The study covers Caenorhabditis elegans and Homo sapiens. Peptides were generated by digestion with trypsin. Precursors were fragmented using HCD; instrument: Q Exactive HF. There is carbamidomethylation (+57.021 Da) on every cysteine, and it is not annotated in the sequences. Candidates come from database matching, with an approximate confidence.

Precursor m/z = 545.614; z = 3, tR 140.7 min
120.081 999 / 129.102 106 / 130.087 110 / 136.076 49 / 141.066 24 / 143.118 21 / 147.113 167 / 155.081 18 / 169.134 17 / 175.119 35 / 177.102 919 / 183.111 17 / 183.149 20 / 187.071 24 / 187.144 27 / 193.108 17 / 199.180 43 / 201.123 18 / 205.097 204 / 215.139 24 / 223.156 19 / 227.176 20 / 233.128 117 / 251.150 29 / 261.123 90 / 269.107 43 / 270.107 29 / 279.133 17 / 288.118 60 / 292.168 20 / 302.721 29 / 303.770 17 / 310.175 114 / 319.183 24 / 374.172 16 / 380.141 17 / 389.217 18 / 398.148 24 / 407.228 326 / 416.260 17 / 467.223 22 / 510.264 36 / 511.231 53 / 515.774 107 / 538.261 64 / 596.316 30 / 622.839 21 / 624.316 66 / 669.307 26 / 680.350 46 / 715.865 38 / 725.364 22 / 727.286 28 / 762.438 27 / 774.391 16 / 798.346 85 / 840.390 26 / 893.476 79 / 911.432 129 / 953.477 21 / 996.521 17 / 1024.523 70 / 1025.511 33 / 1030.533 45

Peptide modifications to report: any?
Nope.

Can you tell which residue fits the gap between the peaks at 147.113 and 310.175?
Between the peaks lies a gap of 163.062, matching tyrosine (Y), for which the residue mass is 163.063.

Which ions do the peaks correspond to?
147.113 = y1, 310.175 = y2, 407.228 = y3, 762.438 = y6, 893.476 = y7, 1030.533 = y8, 515.774 = y8++, 622.839 = y10++, 680.350 = y11++, 715.865 = y12++, 205.097 = b2, 129.102 = y1-H2O, 130.087 = y1-NH3, 292.168 = y2-H2O, 389.217 = y3-H2O, 177.102 = a2, 187.071 = int AD, 187.144 = int TL-CO, 199.180 = int LL-CO, 215.139 = int TL, 223.156 = int LH-CO, 227.176 = int LL, 233.128 = int PY-CO, 251.150 = int LH, 261.123 = int PY, 269.107 = int HM, 270.107 = int ADT-H2O, 288.118 = int ADT, 374.172 = int MEL, 398.148 = int HME, 467.223 = int DTLH, 511.231 = int LHME, 120.081 = imm F, 136.076 = imm Y

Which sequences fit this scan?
{"GFADTLHMELLPYK": "99%"}

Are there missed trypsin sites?
No missed sites.

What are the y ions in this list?
y1, y2, y3, y6, y7, y8, y10, y11 and y12.

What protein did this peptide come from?
3-dehydrosphinganine reductase (CELE_Y37E11AM.3, U4PBL3, Caenorhabditis elegans), residues 203 to 216.